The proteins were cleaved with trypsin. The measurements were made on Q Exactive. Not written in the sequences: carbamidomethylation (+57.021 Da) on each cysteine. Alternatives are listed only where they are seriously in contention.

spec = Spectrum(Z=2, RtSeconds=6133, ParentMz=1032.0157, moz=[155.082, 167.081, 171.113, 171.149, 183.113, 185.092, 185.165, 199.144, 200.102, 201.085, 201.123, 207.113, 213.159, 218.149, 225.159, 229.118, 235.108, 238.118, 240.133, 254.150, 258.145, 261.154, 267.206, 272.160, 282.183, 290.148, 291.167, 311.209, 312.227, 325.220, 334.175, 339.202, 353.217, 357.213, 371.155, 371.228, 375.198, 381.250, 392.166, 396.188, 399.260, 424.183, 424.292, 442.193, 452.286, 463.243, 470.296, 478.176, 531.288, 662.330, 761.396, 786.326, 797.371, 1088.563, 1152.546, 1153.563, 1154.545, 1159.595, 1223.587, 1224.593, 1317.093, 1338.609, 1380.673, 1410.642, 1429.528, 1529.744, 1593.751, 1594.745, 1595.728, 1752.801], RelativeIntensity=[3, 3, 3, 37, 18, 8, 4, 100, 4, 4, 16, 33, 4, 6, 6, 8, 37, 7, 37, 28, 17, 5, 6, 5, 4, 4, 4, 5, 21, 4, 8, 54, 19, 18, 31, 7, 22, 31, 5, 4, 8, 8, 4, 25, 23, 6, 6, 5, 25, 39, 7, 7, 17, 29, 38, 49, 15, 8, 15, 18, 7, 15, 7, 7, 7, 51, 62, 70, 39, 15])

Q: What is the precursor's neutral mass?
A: 2062.017 Da, calculated as (m/z − 1.00728) × 2.

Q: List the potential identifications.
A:
#1 VVISAPSADAPM(ox)FVMGVNNK - 0.99

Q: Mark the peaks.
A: 171.149: a_2, 199.144: b_2, 254.150: int ISA-H2O, 261.154: y_2, 272.160: int ISA, 312.227: b_3, 371.155: int PSAD, 371.228: int VISA, 375.198: y_3, 381.250: b_4-H2O, 392.166: int PM(ox)F, 399.260: b_4, 442.193: int PSADA, 452.286: b_5-H2O, 470.296: b_5, 531.288: y_5, 662.330: y_6, 761.396: y_7, 797.371: y_15 2+, 1152.546: y_10, 1159.595: y_11-CH4SO, 1223.587: y_11, 1224.593: y_11 iso1, 1338.609: y_12, 1529.744: y_15-CH4SO, 1593.751: y_15, 1594.745: y_15 iso1

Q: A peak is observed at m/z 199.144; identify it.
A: It is b_2 at m/z 199.144: the first 2 residues (VV), charge 1+.